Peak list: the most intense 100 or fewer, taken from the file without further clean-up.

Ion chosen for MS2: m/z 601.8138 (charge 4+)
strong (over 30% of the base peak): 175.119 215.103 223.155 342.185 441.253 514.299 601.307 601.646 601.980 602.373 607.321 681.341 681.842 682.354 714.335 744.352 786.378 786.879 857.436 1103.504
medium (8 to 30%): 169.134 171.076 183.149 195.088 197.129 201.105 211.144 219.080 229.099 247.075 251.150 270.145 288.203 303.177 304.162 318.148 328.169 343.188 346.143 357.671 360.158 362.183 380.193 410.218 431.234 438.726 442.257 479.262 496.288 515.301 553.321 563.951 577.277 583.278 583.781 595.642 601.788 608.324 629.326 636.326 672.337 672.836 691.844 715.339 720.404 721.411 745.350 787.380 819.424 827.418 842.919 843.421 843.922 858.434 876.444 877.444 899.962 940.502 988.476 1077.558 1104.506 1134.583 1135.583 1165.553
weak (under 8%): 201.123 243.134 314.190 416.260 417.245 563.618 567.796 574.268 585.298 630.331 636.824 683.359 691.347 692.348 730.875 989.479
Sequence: HIEVQILGDQHGHLIHC(cam)LER
Estimated probability: 99%
Modifications: carbamidomethylation on C17; Chemical formula: C104H166N34O30S; Calculated monoisotopic mass: 2403.2230 Da; Share of listed intensity explained: 31%; Bond coverage: 16 of 19
Interpreted peaks: b5 at 607.321, y13^2 at 786.378, y1 at 175.119, a2 at 223.155, y13^2 iso1 at 786.879, y5 at 714.335, b4 at 479.262, b2 at 251.150, b6 at 720.404, y14^2 iso1 at 843.421, y4 at 577.277, y14^2 at 842.919, y9 at 1134.583, y6 at 827.418, y13^2 iso2 at 787.380, y11-NH3^2 at 691.844, y10^2 at 636.326, b5 iso1 at 608.324, b3 at 380.193, y5^2 at 357.671, y7 at 940.502, y14^2 iso2 at 843.922, y2 at 304.162, b3-H2O at 362.183, y5 iso1 at 715.339, y8 at 1077.558, y9 iso1 at 1135.583, b6 iso1 at 721.411, y3 at 417.245, y10^2 iso1 at 636.824, y11-H2O^2 at 691.347, y9^2 at 567.796, y11-NH3^2 iso1 at 692.348

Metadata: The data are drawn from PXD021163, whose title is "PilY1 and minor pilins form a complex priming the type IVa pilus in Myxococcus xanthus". Source species: Myxococcus xanthus DK 1622. Sample details: strain: DK1622 derivative. The digest was prepared with trypsin. The mass spectrometer used for acquisition was Q Exactive.